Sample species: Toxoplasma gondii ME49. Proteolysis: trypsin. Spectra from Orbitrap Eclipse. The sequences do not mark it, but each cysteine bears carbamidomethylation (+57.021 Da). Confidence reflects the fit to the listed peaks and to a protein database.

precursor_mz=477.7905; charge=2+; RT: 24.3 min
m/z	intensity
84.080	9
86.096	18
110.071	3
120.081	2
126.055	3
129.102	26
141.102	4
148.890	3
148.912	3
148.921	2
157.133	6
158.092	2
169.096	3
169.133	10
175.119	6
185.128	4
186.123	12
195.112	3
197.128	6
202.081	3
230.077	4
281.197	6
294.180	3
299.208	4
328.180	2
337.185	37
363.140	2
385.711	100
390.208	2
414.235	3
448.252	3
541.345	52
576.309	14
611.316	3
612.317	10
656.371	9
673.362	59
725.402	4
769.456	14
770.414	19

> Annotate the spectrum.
{"175.12": "y(1)", "541.35": "y(5)", "656.37": "y(6)", "769.46": "y(7)", "186.12": "b(2)", "299.21": "b(3)", "414.24": "b(4)", "158.09": "y(1)-NH3", "169.10": "b(2)-NH3", "281.20": "b(3)-H2O", "84.08": "Imm-K-NH3", "86.10": "Imm-L/I"}

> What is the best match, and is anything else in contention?
GKLDPVIGR (99%)
Apparently also in the isolation window: LAPPVSAGSR, charge 2, m/z 477.77; its peaks: b(2) 185.13, y(4) 390.21, y(6) 576.31, y(7) 673.36, y(8) 770.41